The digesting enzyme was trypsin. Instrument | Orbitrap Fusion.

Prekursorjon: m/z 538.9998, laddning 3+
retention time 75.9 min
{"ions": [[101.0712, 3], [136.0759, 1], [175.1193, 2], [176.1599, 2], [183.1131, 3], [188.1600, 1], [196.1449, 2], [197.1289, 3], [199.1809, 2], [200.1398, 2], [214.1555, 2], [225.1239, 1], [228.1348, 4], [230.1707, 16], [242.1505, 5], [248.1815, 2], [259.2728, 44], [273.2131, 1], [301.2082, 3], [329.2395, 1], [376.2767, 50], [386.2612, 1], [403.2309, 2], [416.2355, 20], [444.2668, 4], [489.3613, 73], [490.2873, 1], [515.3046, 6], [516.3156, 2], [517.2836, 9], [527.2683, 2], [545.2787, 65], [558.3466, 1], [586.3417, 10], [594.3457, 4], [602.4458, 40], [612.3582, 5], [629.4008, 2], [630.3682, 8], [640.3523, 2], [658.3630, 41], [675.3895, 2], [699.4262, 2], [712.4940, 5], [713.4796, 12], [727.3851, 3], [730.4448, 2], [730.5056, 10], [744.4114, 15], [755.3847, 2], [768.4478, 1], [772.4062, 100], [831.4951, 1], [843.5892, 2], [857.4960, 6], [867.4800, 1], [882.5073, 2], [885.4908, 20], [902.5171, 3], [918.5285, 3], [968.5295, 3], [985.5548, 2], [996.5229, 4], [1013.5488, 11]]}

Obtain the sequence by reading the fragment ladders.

The uncharged mass of the precursor at m/z 538.9998 (3+) is 1613.978 Da.

y ladder (C-terminus first), start = water + proton (19.018):
y1 376.2767: +357.2589 = K(+229.16)
y2 489.3613: +113.0846 = L/I
y3 602.4458: +113.0845 = L/I
y4 730.5056: +128.0598 = Q
y5 843.5892: +113.0836 = L/I
How far from the last y ion to MH+? 771.40 = a stretch of undetermined residues

b series | from N-terminus | start H+ (1.007):
b1 301.2082: +300.2009 = A with the terminal +229.16
b2 416.2355: +115.0273 = D
b3 545.2787: +129.0432 = E
b4 658.3630: +113.0843 = L/I
b5 772.4062: +114.0432 = N
b6 885.4908: +113.0846 = L/I
b7 1013.5488: +128.0580 = Q
Subtract the last b ion from the whole peptide (MH+, less water): 583.43 = a stretch of undetermined residues

Peptide match [TMT6plex]-ADELNLQILK[TMT6plex]; calc. mass 1613.976 Da. Telling L from I takes more than these masses.

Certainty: confident, 99%
Assigned peaks: 101.0712 -> imm(Q) | 200.1398 -> LN-CO internal | 214.1555 -> LQ-CO internal | 228.1348 -> LN internal | 230.1707 -> whole tag | 242.1505 -> LQ internal | 273.2131 -> a1 | 301.2082 -> b1 | 376.2767 -> y1 | 416.2355 -> b2 | 489.3613 -> y2 | 517.2836 -> a3 | 527.2683 -> b3-H2O | 545.2787 -> b3 | 602.4458 -> y3 | 630.3682 -> a4 | 640.3523 -> b4-H2O | 658.3630 -> b4 | 712.4940 -> y4-H2O | 713.4796 -> y4-NH3 | 730.5056 -> y4 | 744.4114 -> a5 | 755.3847 -> b5-NH3 | 772.4062 -> b5 | 843.5892 -> y5 | 857.4960 -> a6 | 867.4800 -> b6-H2O | 885.4908 -> b6 | 985.5548 -> a7 | 996.5229 -> b7-NH3 | 1013.5488 -> b7